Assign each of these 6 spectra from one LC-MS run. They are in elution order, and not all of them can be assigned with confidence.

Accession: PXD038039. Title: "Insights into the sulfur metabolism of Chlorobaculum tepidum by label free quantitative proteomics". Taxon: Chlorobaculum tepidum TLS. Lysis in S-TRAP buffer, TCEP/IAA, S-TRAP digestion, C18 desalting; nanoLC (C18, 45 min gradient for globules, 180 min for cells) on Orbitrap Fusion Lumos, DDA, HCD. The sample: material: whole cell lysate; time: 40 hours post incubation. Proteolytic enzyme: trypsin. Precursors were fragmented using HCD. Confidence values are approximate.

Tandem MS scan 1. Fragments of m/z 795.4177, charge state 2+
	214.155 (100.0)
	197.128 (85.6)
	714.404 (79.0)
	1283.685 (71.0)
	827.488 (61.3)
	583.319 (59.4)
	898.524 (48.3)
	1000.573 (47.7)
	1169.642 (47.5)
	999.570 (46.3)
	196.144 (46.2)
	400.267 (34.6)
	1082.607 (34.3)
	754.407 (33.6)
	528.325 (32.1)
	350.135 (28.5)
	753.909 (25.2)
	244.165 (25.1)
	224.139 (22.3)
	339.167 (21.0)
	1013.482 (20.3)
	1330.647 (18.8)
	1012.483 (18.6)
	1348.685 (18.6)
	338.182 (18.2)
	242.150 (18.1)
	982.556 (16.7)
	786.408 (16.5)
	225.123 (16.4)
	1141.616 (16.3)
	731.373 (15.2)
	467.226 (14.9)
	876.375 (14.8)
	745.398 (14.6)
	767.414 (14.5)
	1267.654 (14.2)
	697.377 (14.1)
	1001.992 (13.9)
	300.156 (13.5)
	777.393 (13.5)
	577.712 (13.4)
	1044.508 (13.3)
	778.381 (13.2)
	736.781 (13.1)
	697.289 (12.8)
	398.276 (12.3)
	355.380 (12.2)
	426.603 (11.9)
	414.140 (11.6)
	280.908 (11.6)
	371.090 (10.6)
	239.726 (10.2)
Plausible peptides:
- QINSM(ox)TALWQRPK with an M+1 precursor (confidence 99%)
Peak identities:
	214.155 (100.0) "a2"
	197.128 (85.6) "?"
	714.404 (79.0) "y5"
	1283.685 (71.0) "y11-CH4SO"
	827.488 (61.3) "y6"
	583.319 (59.4) "?"
	898.524 (48.3) "y7"
	1000.573 (47.7) "y8+i"
	1169.642 (47.5) "y10-CH4SO"
	999.570 (46.3) "y8"
	196.144 (46.2) "?"
	400.267 (34.6) "y3"
	1082.607 (34.3) "y9-CH4SO"
	754.407 (33.6) "?"
	528.325 (32.1) "y4"
	350.135 (28.5) "?"
	753.909 (25.2) "?"
	244.165 (25.1) "y2"
	224.139 (22.3) "b2-H2O"
	339.167 (21.0) "b3-NH3"
	1013.482 (20.3) "?"
	1330.647 (18.8) "y11-NH3"
	1012.483 (18.6) "?"
	1348.685 (18.6) "?"
	338.182 (18.2) "b3-H2O"
	242.150 (18.1) "b2"
	982.556 (16.7) "?"
	786.408 (16.5) "precursor-NH3²⁺"
	225.123 (16.4) "b2-NH3"
	1141.616 (16.3) "?"
	731.373 (15.2) "?"
	467.226 (14.9) "?"
	876.375 (14.8) "?"
	745.398 (14.6) "?"
	767.414 (14.5) "?"
	1267.654 (14.2) "?"
	697.377 (14.1) "y5-NH3"
	1001.992 (13.9) "?"
	300.156 (13.5) "?"
	777.393 (13.5) "?"
	577.712 (13.4) "?"
	1044.508 (13.3) "?"
	778.381 (13.2) "?"
	736.781 (13.1) "?"
	697.289 (12.8) "?"
	398.276 (12.3) "?"
	355.380 (12.2) "?"
	426.603 (11.9) "?"
	414.140 (11.6) "?"
	280.908 (11.6) "?"
	371.090 (10.6) "?"
	239.726 (10.2) "?"

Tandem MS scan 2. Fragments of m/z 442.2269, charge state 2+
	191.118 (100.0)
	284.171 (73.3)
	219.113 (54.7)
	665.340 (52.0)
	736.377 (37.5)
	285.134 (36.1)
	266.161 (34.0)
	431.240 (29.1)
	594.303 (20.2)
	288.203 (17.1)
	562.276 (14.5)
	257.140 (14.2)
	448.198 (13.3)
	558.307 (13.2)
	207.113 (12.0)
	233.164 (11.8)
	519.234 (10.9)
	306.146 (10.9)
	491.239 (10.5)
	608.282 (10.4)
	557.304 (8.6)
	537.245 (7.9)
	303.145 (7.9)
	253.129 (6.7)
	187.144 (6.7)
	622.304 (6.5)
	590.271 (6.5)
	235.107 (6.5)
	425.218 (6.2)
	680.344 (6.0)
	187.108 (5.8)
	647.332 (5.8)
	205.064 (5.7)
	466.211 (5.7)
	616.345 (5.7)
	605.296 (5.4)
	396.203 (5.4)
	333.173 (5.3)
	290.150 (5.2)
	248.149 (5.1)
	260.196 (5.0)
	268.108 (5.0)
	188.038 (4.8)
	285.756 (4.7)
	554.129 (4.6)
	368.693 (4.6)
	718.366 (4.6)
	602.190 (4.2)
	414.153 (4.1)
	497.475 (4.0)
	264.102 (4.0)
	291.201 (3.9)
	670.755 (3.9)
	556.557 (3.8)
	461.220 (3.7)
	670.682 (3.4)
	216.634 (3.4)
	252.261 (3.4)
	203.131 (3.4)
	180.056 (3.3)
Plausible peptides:
- FAAYFHK (confidence 98%)
Peak identities:
	191.118 (100.0) "a2"
	284.171 (73.3) "y2"
	219.113 (54.7) "b2"
	665.340 (52.0) "y5"
	736.377 (37.5) "y6"
	285.134 (36.1) "int(FH)"
	266.161 (34.0) "y2-H2O"
	431.240 (29.1) "y3"
	594.303 (20.2) "y4"
	288.203 (17.1) "?"
	562.276 (14.5) "?"
	257.140 (14.2) "int(FH-CO)"
	448.198 (13.3) "int(YFH)"
	558.307 (13.2) "?"
	207.113 (12.0) "int(AY-CO)"
	233.164 (11.8) "?"
	519.234 (10.9) "int(AYFH)"
	306.146 (10.9) "int(AAY)"
	491.239 (10.5) "?"
	608.282 (10.4) "?"
	557.304 (8.6) "?"
	537.245 (7.9) "?"
	303.145 (7.9) "?"
	253.129 (6.7) "?"
	187.144 (6.7) "?"
	622.304 (6.5) "?"
	590.271 (6.5) "?"
	235.107 (6.5) "int(AY)"
	425.218 (6.2) "?"
	680.344 (6.0) "?"
	187.108 (5.8) "?"
	647.332 (5.8) "?"
	205.064 (5.7) "?"
	466.211 (5.7) "?"
	616.345 (5.7) "?"
	605.296 (5.4) "?"
	396.203 (5.4) "?"
	333.173 (5.3) "y5²⁺"
	290.150 (5.2) "b3"
	248.149 (5.1) "?"
	260.196 (5.0) "?"
	268.108 (5.0) "?"
	188.038 (4.8) "?"
	285.756 (4.7) "?"
	554.129 (4.6) "?"
	368.693 (4.6) "y6²⁺"
	718.366 (4.6) "?"
	602.190 (4.2) "?"
	414.153 (4.1) "?"
	497.475 (4.0) "?"
	264.102 (4.0) "?"
	291.201 (3.9) "?"
	670.755 (3.9) "?"
	556.557 (3.8) "?"
	461.220 (3.7) "?"
	670.682 (3.4) "?"
	216.634 (3.4) "?"
	252.261 (3.4) "?"
	203.131 (3.4) "?"
	180.056 (3.3) "?"

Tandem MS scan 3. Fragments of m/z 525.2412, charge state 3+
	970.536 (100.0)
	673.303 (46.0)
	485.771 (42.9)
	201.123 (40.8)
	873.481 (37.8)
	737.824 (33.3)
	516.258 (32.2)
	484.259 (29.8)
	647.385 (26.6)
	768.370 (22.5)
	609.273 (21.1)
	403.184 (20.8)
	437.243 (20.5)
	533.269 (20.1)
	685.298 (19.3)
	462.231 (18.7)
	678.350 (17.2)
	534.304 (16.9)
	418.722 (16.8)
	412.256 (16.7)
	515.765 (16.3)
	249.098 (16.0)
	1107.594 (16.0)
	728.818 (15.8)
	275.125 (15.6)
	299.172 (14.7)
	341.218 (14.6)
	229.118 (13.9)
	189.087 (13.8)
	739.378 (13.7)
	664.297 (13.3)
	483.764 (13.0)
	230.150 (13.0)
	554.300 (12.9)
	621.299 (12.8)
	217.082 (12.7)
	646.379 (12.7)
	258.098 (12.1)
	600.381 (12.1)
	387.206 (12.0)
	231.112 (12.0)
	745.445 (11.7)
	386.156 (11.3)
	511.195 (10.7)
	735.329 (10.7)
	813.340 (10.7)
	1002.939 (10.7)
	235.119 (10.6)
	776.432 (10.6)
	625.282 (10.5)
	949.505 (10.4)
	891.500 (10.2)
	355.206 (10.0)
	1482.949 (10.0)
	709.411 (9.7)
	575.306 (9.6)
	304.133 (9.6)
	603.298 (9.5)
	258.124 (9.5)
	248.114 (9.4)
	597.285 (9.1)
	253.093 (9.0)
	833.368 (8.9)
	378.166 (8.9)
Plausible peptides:
- VEQAFELSDASAER + a sodium ion in place of a proton (+21.982 Da) (site open) (confidence 40%)
- something unlisted (confidence 60%)
Peak identities:
	970.536 (100.0) "?"
	673.303 (46.0) "y12²⁺"
	485.771 (42.9) "?"
	201.123 (40.8) "a2"
	873.481 (37.8) "?"
	737.824 (33.3) "y13²⁺"
	516.258 (32.2) "?"
	484.259 (29.8) "?"
	647.385 (26.6) "?"
	768.370 (22.5) "?"
	609.273 (21.1) "y11²⁺"
	403.184 (20.8) "?"
	437.243 (20.5) "?"
	533.269 (20.1) "y5"
	685.298 (19.3) "?"
	462.231 (18.7) "y4"
	678.350 (17.2) "?"
	534.304 (16.9) "?"
	418.722 (16.8) "?"
	412.256 (16.7) "?"
	515.765 (16.3) "?"
	249.098 (16.0) "?"
	1107.594 (16.0) "?"
	728.818 (15.8) "y13-H2O²⁺"
	275.125 (15.6) "?"
	299.172 (14.7) "?"
	341.218 (14.6) "?"
	229.118 (13.9) "b2"
	189.087 (13.8) "?"
	739.378 (13.7) "?"
	664.297 (13.3) "y12-H2O²⁺"
	483.764 (13.0) "?"
	230.150 (13.0) "?"
	554.300 (12.9) "?"
	621.299 (12.8) "?"
	217.082 (12.7) "?"
	646.379 (12.7) "?"
	258.098 (12.1) "?"
	600.381 (12.1) "?"
	387.206 (12.0) "?"
	231.112 (12.0) "?"
	745.445 (11.7) "?"
	386.156 (11.3) "?"
	511.195 (10.7) "?"
	735.329 (10.7) "y7"
	813.340 (10.7) "?"
	1002.939 (10.7) "?"
	235.119 (10.6) "?"
	776.432 (10.6) "?"
	625.282 (10.5) "?"
	949.505 (10.4) "?"
	891.500 (10.2) "?"
	355.206 (10.0) "?"
	1482.949 (10.0) "?"
	709.411 (9.7) "?"
	575.306 (9.6) "?"
	304.133 (9.6) "?"
	603.298 (9.5) "?"
	258.124 (9.5) "?"
	248.114 (9.4) "?"
	597.285 (9.1) "?"
	253.093 (9.0) "?"
	833.368 (8.9) "?"
	378.166 (8.9) "?"

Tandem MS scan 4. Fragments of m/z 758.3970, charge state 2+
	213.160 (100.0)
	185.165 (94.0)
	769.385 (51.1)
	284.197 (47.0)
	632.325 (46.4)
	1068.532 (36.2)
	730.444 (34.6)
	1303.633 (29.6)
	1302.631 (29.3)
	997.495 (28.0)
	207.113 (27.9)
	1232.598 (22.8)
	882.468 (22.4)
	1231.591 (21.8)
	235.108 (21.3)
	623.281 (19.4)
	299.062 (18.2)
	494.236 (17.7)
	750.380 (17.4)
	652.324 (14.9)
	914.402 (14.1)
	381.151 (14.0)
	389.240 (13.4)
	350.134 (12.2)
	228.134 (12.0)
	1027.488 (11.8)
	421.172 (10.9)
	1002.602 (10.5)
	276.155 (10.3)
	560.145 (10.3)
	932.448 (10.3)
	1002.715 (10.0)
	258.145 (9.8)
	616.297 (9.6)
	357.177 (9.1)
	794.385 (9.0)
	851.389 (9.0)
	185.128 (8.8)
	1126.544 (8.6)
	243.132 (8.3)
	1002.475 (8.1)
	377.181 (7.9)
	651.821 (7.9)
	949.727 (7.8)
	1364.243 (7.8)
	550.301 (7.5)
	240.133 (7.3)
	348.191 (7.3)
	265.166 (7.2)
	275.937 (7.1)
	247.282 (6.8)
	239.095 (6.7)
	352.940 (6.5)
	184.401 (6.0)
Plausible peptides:
- VLAYADLHGADLEK with an M+1 precursor (confidence 99%)
Peak identities:
	213.160 (100.0) "b2"
	185.165 (94.0) "a2"
	769.385 (51.1) "y7"
	284.197 (47.0) "b3"
	632.325 (46.4) "y6"
	1068.532 (36.2) "y10"
	730.444 (34.6) "?"
	1303.633 (29.6) "y12+i"
	1302.631 (29.3) "y12"
	997.495 (28.0) "y9"
	207.113 (27.9) "int(AY-CO)"
	1232.598 (22.8) "y11+i"
	882.468 (22.4) "y8"
	1231.591 (21.8) "y11"
	235.108 (21.3) "int(AY)"
	623.281 (19.4) "?"
	299.062 (18.2) "?"
	494.236 (17.7) "?"
	750.380 (17.4) "?"
	652.324 (14.9) "y12²⁺+i"
	914.402 (14.1) "?"
	381.151 (14.0) "int(HGAD)"
	389.240 (13.4) "y3"
	350.134 (12.2) "int(YAD)"
	228.134 (12.0) "?"
	1027.488 (11.8) "?"
	421.172 (10.9) "int(AYAD)"
	1002.602 (10.5) "?"
	276.155 (10.3) "y2"
	560.145 (10.3) "?"
	932.448 (10.3) "?"
	1002.715 (10.0) "?"
	258.145 (9.8) "y2-H2O"
	616.297 (9.6) "y11²⁺"
	357.177 (9.1) "int(GADL)"
	794.385 (9.0) "?"
	851.389 (9.0) "?"
	185.128 (8.8) "int(LA)"
	1126.544 (8.6) "b11"
	243.132 (8.3) "int(LE)"
	1002.475 (8.1) "?"
	377.181 (7.9) "?"
	651.821 (7.9) "y12²⁺"
	949.727 (7.8) "?"
	1364.243 (7.8) "?"
	550.301 (7.5) "?"
	240.133 (7.3) "?"
	348.191 (7.3) "int(LAY)"
	265.166 (7.2) "?"
	275.937 (7.1) "?"
	247.282 (6.8) "?"
	239.095 (6.7) "?"
	352.940 (6.5) "?"
	184.401 (6.0) "?"

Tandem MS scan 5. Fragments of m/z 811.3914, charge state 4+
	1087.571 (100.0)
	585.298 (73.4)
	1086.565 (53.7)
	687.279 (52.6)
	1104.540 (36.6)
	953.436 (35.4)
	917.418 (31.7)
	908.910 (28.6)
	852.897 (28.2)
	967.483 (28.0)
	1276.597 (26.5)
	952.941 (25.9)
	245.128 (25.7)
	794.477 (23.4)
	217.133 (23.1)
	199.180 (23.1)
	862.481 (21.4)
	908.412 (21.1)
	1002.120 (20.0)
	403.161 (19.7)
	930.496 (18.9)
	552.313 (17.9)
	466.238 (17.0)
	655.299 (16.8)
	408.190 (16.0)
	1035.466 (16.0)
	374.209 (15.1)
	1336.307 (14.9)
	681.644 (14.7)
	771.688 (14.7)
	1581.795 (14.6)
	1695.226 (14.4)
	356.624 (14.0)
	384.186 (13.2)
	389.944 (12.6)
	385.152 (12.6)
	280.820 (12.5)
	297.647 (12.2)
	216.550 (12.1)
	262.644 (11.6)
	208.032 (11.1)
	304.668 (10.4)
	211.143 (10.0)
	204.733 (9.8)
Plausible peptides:
- LLM(ox)VLDQTPFYAESGGQVGDHGTLETAGYR with an M+1 precursor (confidence 90%)
Peak identities:
	1087.571 (100.0) "?"
	585.298 (73.4) "?"
	1086.565 (53.7) "?"
	687.279 (52.6) "?"
	1104.540 (36.6) "y10"
	953.436 (35.4) "y19²⁺+i"
	917.418 (31.7) "y18²⁺"
	908.910 (28.6) "y18-NH3²⁺"
	852.897 (28.2) "y17²⁺"
	967.483 (28.0) "y9"
	1276.597 (26.5) "y12"
	952.941 (25.9) "y19²⁺"
	245.128 (25.7) "?"
	794.477 (23.4) "?"
	217.133 (23.1) "?"
	199.180 (23.1) "a2"
	862.481 (21.4) "?"
	908.412 (21.1) "y18-H2O²⁺"
	1002.120 (20.0) "?"
	403.161 (19.7) "?"
	930.496 (18.9) "b8"
	552.313 (17.9) "?"
	466.238 (17.0) "y4"
	655.299 (16.8) "?"
	408.190 (16.0) "int(PFY)"
	1035.466 (16.0) "?"
	374.209 (15.1) "b3"
	1336.307 (14.9) "?"
	681.644 (14.7) "?"
	771.688 (14.7) "?"
	1581.795 (14.6) "?"
	1695.226 (14.4) "?"
	356.624 (14.0) "?"
	384.186 (13.2) "?"
	389.944 (12.6) "?"
	385.152 (12.6) "?"
	280.820 (12.5) "?"
	297.647 (12.2) "?"
	216.550 (12.1) "?"
	262.644 (11.6) "?"
	208.032 (11.1) "?"
	304.668 (10.4) "?"
	211.143 (10.0) "?"
	204.733 (9.8) "?"

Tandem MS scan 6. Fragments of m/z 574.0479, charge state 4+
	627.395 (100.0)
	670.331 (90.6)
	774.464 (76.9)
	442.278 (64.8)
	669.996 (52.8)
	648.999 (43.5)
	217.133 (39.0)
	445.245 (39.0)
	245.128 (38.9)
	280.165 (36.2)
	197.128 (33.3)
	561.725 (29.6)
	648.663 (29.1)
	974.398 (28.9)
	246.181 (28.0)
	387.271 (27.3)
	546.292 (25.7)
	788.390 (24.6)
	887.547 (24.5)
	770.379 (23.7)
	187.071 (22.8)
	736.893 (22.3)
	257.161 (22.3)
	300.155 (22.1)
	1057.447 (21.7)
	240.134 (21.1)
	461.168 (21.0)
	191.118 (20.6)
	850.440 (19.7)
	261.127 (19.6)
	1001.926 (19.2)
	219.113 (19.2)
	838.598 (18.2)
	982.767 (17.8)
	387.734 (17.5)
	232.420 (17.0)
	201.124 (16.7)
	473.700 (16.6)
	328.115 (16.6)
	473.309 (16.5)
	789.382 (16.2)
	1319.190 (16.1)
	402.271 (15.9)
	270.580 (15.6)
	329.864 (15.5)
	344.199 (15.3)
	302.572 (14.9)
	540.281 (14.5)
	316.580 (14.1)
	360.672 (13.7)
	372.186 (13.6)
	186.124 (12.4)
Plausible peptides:
- LGIPDDHAFGYAM(ox)LFGKPAVR with an M+2 precursor (confidence 90%)
Peak identities:
	627.395 (100.0) "y6"
	670.331 (90.6) "y18³⁺+i"
	774.464 (76.9) "y7"
	442.278 (64.8) "y4"
	669.996 (52.8) "y18³⁺"
	648.999 (43.5) "?"
	217.133 (39.0) "?"
	445.245 (39.0) "?"
	245.128 (38.9) "?"
	280.165 (36.2) "?"
	197.128 (33.3) "?"
	561.725 (29.6) "?"
	648.663 (29.1) "?"
	974.398 (28.9) "?"
	246.181 (28.0) "?"
	387.271 (27.3) "?"
	546.292 (25.7) "?"
	788.390 (24.6) "?"
	887.547 (24.5) "y8"
	770.379 (23.7) "?"
	187.071 (22.8) "?"
	736.893 (22.3) "y13²⁺"
	257.161 (22.3) "y2-NH3"
	300.155 (22.1) "?"
	1057.447 (21.7) "?"
	240.134 (21.1) "?"
	461.168 (21.0) "?"
	191.118 (20.6) "?"
	850.440 (19.7) "?"
	261.127 (19.6) "?"
	1001.926 (19.2) "?"
	219.113 (19.2) "?"
	838.598 (18.2) "?"
	982.767 (17.8) "?"
	387.734 (17.5) "y7²⁺"
	232.420 (17.0) "?"
	201.124 (16.7) "?"
	473.700 (16.6) "?"
	328.115 (16.6) "int(PDD)"
	473.309 (16.5) "?"
	789.382 (16.2) "?"
	1319.190 (16.1) "?"
	402.271 (15.9) "?"
	270.580 (15.6) "?"
	329.864 (15.5) "?"
	344.199 (15.3) "?"
	302.572 (14.9) "?"
	540.281 (14.5) "?"
	316.580 (14.1) "?"
	360.672 (13.7) "?"
	372.186 (13.6) "?"
	186.124 (12.4) "?"